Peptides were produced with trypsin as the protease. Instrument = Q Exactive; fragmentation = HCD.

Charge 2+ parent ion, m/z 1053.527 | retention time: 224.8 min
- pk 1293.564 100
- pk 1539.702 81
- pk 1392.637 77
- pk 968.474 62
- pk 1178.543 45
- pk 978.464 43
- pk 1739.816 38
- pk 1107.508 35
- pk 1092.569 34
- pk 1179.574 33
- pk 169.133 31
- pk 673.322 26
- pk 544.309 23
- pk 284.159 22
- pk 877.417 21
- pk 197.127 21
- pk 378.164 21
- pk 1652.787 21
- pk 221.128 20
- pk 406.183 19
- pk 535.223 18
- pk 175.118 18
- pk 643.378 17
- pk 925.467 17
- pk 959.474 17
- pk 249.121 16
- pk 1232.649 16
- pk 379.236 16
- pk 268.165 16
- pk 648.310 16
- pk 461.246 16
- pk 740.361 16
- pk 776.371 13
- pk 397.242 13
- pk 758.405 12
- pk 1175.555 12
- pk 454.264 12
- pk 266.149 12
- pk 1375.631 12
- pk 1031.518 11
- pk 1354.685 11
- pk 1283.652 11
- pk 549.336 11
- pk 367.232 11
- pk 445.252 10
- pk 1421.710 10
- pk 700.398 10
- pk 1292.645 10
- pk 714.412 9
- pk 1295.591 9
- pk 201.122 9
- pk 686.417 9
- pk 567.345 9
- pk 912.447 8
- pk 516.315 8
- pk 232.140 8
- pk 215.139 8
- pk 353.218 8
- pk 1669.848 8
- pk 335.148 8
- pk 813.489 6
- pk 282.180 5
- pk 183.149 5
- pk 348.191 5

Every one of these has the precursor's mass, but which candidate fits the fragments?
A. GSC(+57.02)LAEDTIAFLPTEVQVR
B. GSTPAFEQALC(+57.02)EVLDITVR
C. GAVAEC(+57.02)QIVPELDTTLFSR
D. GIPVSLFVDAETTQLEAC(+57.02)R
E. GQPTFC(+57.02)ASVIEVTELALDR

The answer is D.

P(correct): 99%
Labelled peaks: 175.118 = y1; 335.148 = y2; 406.183 = y3; 535.223 = y4; 648.310 = y5; 776.371 = y6; 877.417 = y7; 978.464 = y8; 1107.508 = y9; 1178.543 = y10; 1293.564 = y11; 1392.637 = y12; 1539.702 = y13; 1652.787 = y14; 1739.816 = y15; 968.474 = y17++; 268.165 = b3; 367.232 = b4; 454.264 = b5; 567.345 = b6; 714.412 = b7; 813.489 = b8; 959.474 = y17-H2O++; 549.336 = b6-H2O; 686.417 = a7; 169.133 = int(PV-CO); 197.127 = int(PV); 201.122 = int(SL); 266.149 = int(PVS-H2O); 284.159 = int(PVS); 348.191 = int(SLF); 397.242 = int(IPVS); 544.309 = int(PVSLF); 643.378 = int(PVSLFV)